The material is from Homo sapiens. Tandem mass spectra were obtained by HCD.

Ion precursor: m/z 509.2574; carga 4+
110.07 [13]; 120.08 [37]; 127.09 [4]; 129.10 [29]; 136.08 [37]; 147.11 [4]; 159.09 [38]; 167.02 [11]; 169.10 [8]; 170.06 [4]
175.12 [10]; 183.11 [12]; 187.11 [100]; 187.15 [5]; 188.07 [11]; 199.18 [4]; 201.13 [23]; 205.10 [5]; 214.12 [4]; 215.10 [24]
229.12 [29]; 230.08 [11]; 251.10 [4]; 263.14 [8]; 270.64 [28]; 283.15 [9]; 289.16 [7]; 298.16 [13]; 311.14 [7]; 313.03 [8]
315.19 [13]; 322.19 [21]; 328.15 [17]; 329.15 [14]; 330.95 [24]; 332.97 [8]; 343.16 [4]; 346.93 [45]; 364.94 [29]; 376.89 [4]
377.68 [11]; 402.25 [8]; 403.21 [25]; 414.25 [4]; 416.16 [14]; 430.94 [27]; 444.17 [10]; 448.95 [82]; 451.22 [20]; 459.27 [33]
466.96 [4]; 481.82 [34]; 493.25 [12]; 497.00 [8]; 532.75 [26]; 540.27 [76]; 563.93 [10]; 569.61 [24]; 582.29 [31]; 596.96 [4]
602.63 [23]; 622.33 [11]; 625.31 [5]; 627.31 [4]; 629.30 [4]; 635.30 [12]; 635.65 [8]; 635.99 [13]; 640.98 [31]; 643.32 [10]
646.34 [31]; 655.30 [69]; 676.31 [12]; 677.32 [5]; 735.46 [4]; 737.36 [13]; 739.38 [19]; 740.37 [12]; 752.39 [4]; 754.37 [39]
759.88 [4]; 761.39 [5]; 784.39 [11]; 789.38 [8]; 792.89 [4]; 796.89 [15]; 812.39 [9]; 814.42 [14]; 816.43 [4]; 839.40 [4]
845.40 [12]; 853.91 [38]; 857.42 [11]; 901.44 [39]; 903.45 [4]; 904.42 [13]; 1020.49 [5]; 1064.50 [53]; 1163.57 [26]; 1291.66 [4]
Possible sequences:
1) IRN(+0.98)TATGRVYFVDHNNR - fair
2) IRNTATGRVYFVDHNNR isolated at M+1 - speculative
Neutral mass: 2033.000 Da
Marked peaks, assuming the first: y4 = 540.27, y5 = 655.30, y8 = 1064.50, y6 = 754.37, y7 = 901.44, Imm-F = 120.08, Imm-Y = 136.08, y9 2+ = 582.29, y4 2+ = 270.64, y8 2+ = 532.75, y9 = 1163.57, y3 = 403.21, y7 2+ = 451.22, y12 2+ = 739.38, y5 2+ = 328.15, Imm-H = 110.07, y12 3+ = 493.25, y6 2+ = 377.68, y1 = 175.12, y2 = 289.16, b2-NH3 2+ = 127.09, b14 2+ = 816.43